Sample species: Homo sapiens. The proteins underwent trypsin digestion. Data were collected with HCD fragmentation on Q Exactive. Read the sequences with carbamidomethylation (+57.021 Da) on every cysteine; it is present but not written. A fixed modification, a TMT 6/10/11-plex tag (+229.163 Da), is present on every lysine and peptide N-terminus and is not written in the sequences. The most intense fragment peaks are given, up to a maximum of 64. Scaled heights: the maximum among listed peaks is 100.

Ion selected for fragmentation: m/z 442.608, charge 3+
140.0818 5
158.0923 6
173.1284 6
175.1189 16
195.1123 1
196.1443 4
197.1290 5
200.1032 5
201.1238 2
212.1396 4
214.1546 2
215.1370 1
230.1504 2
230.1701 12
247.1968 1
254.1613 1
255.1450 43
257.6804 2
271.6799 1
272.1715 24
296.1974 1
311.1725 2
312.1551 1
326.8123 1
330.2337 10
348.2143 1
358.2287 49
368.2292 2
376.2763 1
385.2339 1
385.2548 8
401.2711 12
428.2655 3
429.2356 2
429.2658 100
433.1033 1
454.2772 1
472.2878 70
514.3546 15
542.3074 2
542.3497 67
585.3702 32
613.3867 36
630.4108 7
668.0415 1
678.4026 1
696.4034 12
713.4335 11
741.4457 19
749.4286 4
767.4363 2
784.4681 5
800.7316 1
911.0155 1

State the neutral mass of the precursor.
The m/z less the proton mass (1.00728), all multiplied by 3, is 1324.802 Da.

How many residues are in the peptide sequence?
10 amino acid residues.

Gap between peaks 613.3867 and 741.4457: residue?
Subtraction gives 128.0590, which matches the residue mass of glutamine (Q) (128.0586).

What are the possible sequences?
QALAQISLPR 99%

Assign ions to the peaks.
  158.09 y1-NH3
  173.13 int IS-CO
  175.12 y1
  200.10 int AQ
  201.12 int IS
  230.17 tag ion
  254.16 y2-H2O
  255.15 y2-NH3
  272.17 y2
  330.23 a1
  348.21 y6-H2O(2+)
  358.23 b1
  368.23 y3-NH3
  385.25 y3
  401.27 a2
  429.27 b2
  454.28 y4-H2O
  472.29 y4
  514.35 a3
  542.35 b3
  585.37 y5
  613.39 b4
  696.40 y6-NH3
  713.43 y6
  741.45 b5
  767.44 y7-NH3
  784.47 y7